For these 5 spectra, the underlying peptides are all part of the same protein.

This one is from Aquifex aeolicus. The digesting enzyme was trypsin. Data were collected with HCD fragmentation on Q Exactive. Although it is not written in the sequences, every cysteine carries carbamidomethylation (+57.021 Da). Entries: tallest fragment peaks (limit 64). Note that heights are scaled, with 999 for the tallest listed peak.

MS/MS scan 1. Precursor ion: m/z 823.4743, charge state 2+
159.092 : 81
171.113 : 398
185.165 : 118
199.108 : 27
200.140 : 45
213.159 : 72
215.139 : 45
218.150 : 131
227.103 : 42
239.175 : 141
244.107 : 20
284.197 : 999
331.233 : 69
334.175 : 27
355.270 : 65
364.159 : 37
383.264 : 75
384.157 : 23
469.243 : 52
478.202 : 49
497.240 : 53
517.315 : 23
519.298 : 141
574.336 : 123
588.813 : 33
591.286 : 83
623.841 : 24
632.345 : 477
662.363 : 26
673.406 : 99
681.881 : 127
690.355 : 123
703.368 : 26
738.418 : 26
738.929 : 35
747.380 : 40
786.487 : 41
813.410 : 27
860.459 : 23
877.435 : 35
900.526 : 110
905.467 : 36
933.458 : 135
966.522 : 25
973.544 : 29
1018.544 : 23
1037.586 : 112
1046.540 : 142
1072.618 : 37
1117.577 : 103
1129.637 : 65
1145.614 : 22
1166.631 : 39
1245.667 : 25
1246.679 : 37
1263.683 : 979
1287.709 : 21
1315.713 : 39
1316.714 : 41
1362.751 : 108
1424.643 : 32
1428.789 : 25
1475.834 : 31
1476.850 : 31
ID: AVIVPEHNIVGWLAK, probability 99%
Peaks accounted for: y2 at 218.150 | y3 at 331.233 | y4 at 517.315 | y5 at 574.336 | y6 at 673.406 | y7 at 786.487 | y8 at 900.526 | y9 at 1037.586 | y9^2 at 519.298 | y10 at 1166.631 | y11 at 1263.683 | y11^2 at 632.345 | y12 at 1362.751 | y12^2 at 681.881 | y13 at 1475.834 | y13^2 at 738.418 | b2 at 171.113 | b3 at 284.197 | b4 at 383.264 | b8 at 860.459 | b9 at 973.544 | b10 at 1072.618 | b11 at 1129.637 | b12 at 1315.713 | b13 at 1428.789 | y2-H2O at 200.140 | y11-H2O at 1245.667 | a4 at 355.270 | int VI-CO at 185.165 | int PE-CO at 199.108 | int VI at 213.159 | int PE at 227.103 | int GW at 244.107 | int PEH at 364.159 | int PEHN at 478.202 | int PEHNI at 591.286 | int PEHNIV at 690.355 | immonium W at 159.092 | y11-H2O+i at 1246.679 | b12+i at 1316.714 | y13+i at 1476.850

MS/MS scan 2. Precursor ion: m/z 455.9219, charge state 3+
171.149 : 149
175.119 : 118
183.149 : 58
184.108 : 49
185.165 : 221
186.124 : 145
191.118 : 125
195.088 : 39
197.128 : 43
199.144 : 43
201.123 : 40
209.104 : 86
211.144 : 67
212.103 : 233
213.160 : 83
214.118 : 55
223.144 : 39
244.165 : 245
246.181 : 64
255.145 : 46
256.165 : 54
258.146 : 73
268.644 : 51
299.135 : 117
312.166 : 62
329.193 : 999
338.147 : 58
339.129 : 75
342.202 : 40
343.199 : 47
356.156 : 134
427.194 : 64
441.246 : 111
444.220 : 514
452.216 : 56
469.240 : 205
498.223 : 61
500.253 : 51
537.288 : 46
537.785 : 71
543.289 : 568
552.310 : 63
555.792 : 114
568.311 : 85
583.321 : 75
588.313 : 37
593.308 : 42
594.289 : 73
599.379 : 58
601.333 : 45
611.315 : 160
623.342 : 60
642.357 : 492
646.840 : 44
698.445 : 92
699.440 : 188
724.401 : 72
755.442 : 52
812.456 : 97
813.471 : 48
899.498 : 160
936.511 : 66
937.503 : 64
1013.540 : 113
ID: AAIPNSGIVVDGPR, probability 99%
Peaks accounted for: y1 at 175.119 | y3 at 329.193 | y4 at 444.220 | y5 at 543.289 | y6 at 642.357 | y7 at 755.442 | y8 at 812.456 | y9 at 899.498 | y10 at 1013.540 | b3 at 256.165 | b7 at 611.315 | b8 at 724.401 | y2-NH3 at 255.145 | y3-NH3 at 312.166 | y4-NH3 at 427.194 | y9-H2O^2 at 441.246 | b7-H2O at 593.308 | b7-NH3 at 594.289 | a7 at 583.321 | int VV-CO at 171.149 | int IP-CO at 183.149 | int PN-CO at 184.108 | int IV-CO at 185.165 | int VV at 199.144 | int IP at 211.144 | int PN at 212.103 | int IV at 213.160 | int SGI at 258.146 | int PNS at 299.135 | int PNSG at 356.156 | int PNSGI at 469.240 | int PNSGIV at 568.311

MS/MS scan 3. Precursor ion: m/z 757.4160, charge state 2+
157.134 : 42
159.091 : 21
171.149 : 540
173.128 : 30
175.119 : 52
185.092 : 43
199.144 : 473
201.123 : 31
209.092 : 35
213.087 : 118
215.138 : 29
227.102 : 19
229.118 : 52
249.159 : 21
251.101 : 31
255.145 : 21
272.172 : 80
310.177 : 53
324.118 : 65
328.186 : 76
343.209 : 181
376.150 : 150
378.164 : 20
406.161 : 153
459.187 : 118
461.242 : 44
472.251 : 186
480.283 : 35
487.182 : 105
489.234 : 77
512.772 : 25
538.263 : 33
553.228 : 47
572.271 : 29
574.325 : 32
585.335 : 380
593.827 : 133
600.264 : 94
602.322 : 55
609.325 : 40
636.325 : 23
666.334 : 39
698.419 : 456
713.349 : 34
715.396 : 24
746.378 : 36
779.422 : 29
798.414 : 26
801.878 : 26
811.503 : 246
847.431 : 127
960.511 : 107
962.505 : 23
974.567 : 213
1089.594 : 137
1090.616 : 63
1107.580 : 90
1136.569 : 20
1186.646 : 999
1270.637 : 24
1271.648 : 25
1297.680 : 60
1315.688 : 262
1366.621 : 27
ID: VVEPDYLLLEAPR, probability 99%
Peaks accounted for: y1 at 175.119 | y2 at 272.172 | y3 at 343.209 | y4 at 472.251 | y5 at 585.335 | y6 at 698.419 | y7 at 811.503 | y8 at 974.567 | y9 at 1089.594 | y10 at 1186.646 | y10^2 at 593.827 | y11 at 1315.688 | b2 at 199.144 | b3 at 328.186 | y2-NH3 at 255.145 | y11-H2O at 1297.680 | b3-H2O at 310.177 | a2 at 171.149 | int PD-CO at 185.092 | int VE-CO at 201.123 | int EP-H2O at 209.092 | int PD at 213.087 | int EP at 227.102 | int VE at 229.118 | int PDY at 376.150 | int PDYL at 489.234 | int PDYLL at 602.322

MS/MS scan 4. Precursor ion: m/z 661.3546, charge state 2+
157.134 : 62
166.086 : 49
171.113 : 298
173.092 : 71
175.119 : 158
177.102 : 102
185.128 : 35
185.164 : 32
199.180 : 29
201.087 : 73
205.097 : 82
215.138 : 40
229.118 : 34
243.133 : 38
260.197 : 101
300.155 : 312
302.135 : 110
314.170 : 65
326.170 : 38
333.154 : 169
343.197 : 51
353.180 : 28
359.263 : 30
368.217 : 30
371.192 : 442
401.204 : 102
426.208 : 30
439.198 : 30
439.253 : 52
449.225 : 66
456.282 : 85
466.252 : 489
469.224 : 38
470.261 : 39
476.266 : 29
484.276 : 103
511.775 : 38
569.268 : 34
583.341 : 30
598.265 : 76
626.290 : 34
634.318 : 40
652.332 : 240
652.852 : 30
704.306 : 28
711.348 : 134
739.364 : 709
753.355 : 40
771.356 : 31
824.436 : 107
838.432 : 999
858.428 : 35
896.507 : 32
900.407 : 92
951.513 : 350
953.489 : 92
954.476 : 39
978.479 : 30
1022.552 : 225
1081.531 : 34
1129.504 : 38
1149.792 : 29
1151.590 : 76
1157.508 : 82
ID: GLEAIVSWPGHR, probability 99%
Peaks accounted for: y1 at 175.119 | y4 at 466.252 | y5 at 652.332 | y6 at 739.364 | y7 at 838.432 | y8 at 951.513 | y8^2 at 476.266 | y9 at 1022.552 | y9^2 at 511.775 | y10 at 1151.590 | b2 at 171.113 | b3 at 300.155 | b4 at 371.192 | b5 at 484.276 | b6 at 583.341 | y4-NH3 at 449.225 | b4-H2O at 353.180 | a4 at 343.197 | a5 at 456.282 | int AI-CO at 157.134 | int EA-CO at 173.092 | int AI at 185.128 | int EA at 201.087 | int LE-CO at 215.138 | int LE at 243.133 | int LEA at 314.170

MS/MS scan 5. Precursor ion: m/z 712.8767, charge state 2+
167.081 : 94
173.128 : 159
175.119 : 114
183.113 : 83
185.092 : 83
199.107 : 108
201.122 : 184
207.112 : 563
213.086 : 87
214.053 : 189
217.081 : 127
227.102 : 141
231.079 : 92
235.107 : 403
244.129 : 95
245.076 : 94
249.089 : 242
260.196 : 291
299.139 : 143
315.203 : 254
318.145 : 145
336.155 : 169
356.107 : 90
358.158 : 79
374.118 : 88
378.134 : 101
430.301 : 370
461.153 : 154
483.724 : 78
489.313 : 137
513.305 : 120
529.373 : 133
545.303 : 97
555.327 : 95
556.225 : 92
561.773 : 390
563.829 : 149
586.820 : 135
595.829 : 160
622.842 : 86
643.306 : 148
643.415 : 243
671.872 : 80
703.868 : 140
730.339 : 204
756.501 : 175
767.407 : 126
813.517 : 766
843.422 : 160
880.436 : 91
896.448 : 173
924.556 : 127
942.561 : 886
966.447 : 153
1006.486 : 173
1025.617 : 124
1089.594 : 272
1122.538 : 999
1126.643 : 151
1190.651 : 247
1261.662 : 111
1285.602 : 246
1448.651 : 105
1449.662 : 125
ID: YATM(ox)EGLNVGLIK, probability 99%
Peaks accounted for: y2 at 260.196 | y4 at 430.301 | y5 at 529.373 | y6 at 643.415 | y7 at 756.501 | y8 at 813.517 | y9 at 942.561 | y10 at 1089.594 | y10^2 at 545.303 | y11 at 1190.651 | y11^2 at 595.829 | y12 at 1261.662 | b2 at 235.107 | b3 at 336.155 | y9-H2O at 924.556 | y10-CH4SO^2 at 513.305 | y11-CH4SO at 1126.643 | y11-CH4SO^2 at 563.829 | y11-H2O^2 at 586.820 | b3-H2O at 318.145 | a2 at 207.112 | parent-H2O^2 at 703.868 | int TM(ox)-H2O at 231.079 | int TM(ox) at 249.089 | int TM(ox)E at 378.134

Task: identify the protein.
Ferredoxin oxidoreductase alpha subunit (forA2, O67229).

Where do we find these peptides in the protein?
VVEPDYLLLEAPR (6-18), GLEAIVSWPGHR (103-114), YATMEGLNVGLIK (295-307), AVIVPEHNIVGWLAK (328-342), AAIPNSGIVVDGPR (346-359).

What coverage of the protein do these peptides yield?
17% of the protein: 67 of 389 residues.